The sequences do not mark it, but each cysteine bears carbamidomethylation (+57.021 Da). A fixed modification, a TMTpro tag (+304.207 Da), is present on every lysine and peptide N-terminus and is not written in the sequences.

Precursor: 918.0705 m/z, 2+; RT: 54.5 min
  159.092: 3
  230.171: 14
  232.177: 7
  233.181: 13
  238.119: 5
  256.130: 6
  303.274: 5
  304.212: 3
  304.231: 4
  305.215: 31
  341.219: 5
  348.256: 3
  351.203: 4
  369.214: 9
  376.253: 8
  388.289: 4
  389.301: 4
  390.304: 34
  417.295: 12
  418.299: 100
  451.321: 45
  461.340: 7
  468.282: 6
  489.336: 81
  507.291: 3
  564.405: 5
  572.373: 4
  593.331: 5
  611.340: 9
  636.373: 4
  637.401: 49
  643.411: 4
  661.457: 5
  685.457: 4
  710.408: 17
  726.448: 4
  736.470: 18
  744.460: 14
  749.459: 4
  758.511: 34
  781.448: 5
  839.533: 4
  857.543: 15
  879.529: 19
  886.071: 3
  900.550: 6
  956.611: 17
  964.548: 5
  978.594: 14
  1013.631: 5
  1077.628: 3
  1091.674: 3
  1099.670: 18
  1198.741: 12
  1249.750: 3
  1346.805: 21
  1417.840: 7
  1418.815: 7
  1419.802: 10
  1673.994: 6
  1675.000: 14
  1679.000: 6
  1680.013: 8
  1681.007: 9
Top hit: LAPGTIVE(+14.02)VWK
P(correct): 0.90
Calculated monoisotopic mass: 1834.1214 Da; Mass error: +2.8 ppm; Bond coverage: 10 of 10; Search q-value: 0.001; Source protein: Beta-hexosaminidase subunit beta (HEXB, P07686); Location: 415-425; Species: Homo sapiens; Measured neutral mass: 1834.126 Da
Fragment assignments: 451.321 -> y1, 637.401 -> y2, 736.470 -> y3, 879.529 -> y4, 978.594 -> y5, 1091.674 -> y6, 1249.750 -> y8, 1346.805 -> y9, 1417.840 -> y10, 418.299 -> b1, 489.336 -> b2, 643.411 -> b4, 744.460 -> b5, 857.543 -> b6, 956.611 -> b7, 1099.670 -> b8, 1198.741 -> b9, 726.448 -> b5-H2O, 839.533 -> b6-H2O, 390.304 -> a1, 461.340 -> a2, 238.119 -> internal PGT-H2O, 256.130 -> internal PGT, 369.214 -> internal PGTI, 468.282 -> internal PGTIV, 611.340 -> internal PGTIVE(+14.02), 159.092 -> immonium W, 305.215 -> whole tag

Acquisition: Material from Homo sapiens was analysed. Enzyme used for proteolysis: trypsin. Measured on Q Exactive HF (HCD).